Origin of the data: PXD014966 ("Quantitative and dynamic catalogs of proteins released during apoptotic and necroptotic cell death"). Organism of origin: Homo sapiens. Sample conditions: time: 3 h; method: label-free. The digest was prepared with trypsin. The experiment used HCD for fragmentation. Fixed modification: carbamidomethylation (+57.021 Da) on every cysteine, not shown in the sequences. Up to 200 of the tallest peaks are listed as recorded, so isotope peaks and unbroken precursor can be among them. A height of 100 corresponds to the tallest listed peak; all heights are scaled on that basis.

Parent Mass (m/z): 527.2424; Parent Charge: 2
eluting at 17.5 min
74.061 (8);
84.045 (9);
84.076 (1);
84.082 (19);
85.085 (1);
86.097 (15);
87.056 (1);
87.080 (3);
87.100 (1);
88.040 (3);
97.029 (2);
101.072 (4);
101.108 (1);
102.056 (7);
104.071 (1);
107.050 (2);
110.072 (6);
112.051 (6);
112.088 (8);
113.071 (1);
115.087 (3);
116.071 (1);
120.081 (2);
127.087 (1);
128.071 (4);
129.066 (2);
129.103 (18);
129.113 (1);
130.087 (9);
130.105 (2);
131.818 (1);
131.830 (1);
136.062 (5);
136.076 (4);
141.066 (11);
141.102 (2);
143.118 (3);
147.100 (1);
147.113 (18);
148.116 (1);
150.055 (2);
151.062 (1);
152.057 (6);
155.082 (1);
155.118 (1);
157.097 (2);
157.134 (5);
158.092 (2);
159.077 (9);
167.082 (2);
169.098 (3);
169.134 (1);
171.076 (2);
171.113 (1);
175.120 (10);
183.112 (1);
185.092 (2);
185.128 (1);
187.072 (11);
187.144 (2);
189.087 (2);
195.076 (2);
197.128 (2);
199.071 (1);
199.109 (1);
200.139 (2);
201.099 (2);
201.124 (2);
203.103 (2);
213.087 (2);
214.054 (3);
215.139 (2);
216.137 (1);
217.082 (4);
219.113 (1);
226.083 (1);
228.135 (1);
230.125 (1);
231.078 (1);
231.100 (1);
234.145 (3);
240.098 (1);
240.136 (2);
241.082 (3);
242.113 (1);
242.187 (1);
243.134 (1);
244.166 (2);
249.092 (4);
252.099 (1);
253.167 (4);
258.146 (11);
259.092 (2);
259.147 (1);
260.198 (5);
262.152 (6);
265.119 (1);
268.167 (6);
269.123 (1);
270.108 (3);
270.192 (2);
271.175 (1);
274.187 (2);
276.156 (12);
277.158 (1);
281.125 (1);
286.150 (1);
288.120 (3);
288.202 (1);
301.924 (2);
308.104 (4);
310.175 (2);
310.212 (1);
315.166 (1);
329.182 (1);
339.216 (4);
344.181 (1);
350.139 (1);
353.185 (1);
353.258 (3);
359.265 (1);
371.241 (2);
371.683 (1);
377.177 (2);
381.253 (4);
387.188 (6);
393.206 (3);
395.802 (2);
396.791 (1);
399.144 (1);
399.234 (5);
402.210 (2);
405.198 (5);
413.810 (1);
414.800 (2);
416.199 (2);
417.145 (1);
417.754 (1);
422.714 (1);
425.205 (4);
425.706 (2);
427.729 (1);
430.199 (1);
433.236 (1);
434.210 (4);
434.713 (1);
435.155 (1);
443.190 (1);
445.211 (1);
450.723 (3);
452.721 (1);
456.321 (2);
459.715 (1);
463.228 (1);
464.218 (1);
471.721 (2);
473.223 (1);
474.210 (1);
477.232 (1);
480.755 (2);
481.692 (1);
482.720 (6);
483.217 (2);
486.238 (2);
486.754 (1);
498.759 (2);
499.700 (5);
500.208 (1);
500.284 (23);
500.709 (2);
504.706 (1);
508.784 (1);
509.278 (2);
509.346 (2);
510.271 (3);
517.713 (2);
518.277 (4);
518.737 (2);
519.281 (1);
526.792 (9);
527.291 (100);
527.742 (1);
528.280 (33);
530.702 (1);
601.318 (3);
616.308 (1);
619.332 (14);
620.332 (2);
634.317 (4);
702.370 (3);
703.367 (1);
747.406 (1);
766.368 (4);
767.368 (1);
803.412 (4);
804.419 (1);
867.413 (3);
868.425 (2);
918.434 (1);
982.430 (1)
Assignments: 147.113 [y1+]; 276.156 [y2+]; 405.198 [y3+]; 619.332 [y5+]; 766.368 [y6+]; 867.413 [y7+]; 434.210 [y7++]; 187.072 [b2+]; 288.120 [b3+]; 435.155 [b4+]; 129.103 [y1-H2O+]; 130.087 [y1-NH3+]; 258.146 [y2-H2O+]; 387.188 [y3-H2O+]; 601.318 [y5-H2O+]; 702.370 [y6-CH4SO+]; 803.412 [y7-CH4SO+]; 402.210 [y7-CH4SO++]; 425.205 [y7-H2O++]; 482.720 [y8-H2O++]; 270.108 [b3-H2O+]; 417.145 [b4-H2O+]; 159.077 [a2+]; 344.181 [internal TLE]; 350.139 [internal TM(ox)T]; 473.223 [internal TLEE]; 74.061 [Imm-T]; 84.045 [Imm-E-H2O]; 84.082 [Imm-K-NH3]; 86.097 [Imm-L/I]; 88.040 [Imm-D]; 101.108 [Imm-K]; 102.056 [Imm-E]; 85.085 [Imm-K-NH3 13C]; 87.100 [Imm-L/I 13C]; 130.105 [y1-H2O+ 13C]; 148.116 [y1+ 13C]; 259.147 [y2-H2O+ 13C]; 277.158 [y2+ 13C]; 425.706 [y7-H2O++ 13C]; 434.713 [y7++ 13C]; 483.217 [y8-H2O++ 13C]; 620.332 [y5+ 13C]; 767.368 [y6+ 13C]; 804.419 [y7-CH4SO+ 13C]
Top candidate: ADTM(ox)TLEEK
Match probability: 99%
Competing matches: nothing close
Chemical formula: C42H72N10O19S
Error: +0.6 ppm
Intensity explained: 33%
Cleavages seen: 6 of 8
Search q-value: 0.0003
Precursor neutral mass: 1052.470 Da